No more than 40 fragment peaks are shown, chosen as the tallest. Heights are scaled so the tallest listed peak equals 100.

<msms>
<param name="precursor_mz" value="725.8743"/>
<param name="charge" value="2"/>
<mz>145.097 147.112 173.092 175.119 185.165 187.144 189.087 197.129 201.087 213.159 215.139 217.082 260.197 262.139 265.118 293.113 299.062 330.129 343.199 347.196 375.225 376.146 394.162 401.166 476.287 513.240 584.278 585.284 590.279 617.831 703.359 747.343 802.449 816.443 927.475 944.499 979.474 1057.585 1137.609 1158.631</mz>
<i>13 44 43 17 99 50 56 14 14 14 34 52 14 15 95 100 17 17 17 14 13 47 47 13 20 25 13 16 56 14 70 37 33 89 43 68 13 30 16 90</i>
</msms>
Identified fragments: 147.112 y1 | 347.196 y3 | 590.279 y5 | 703.359 y6 | 816.443 y7 | 944.499 y8 | 1057.585 y9 | 1158.631 y10 | 293.113 b2 | 394.162 b3 | 927.475 y8-NH3 | 376.146 b3-H2O | 265.118 a2 | 173.092 int(EA-CO) | 187.144 int(TI-CO) | 197.129 int(TI-H2O) | 201.087 int(EA) | 215.139 int(TI) | 330.129 int(EAE) | 343.199 int(TIQ)
Proposed sequence: YETIQLLNEAEK
Confidence: 0.99
PTMs: none
Chemical formula: C64H103N15O23
Theoretical neutral mass: 1449.7351 Da
Error: -0.7 ppm
Intensity explained: 66%
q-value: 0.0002
Species: Caenorhabditis elegans
Observed mass: 1449.734 Da
Residues whose order the peaks leave open: Y1-E2, N8-E9, A10-E11

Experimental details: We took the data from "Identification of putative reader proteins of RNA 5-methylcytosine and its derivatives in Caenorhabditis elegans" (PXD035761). Species of origin: Caenorhabditis elegans. Conditions of this sample: material: whole worm lysate, RNA bait pulldown; time: gravid adult; medium: NGM plates with E. coli HB101. Digestion was done with trypsin. Spectrometer: Q Exactive. The software merged each recognised isotope cluster into one peak at charge 1.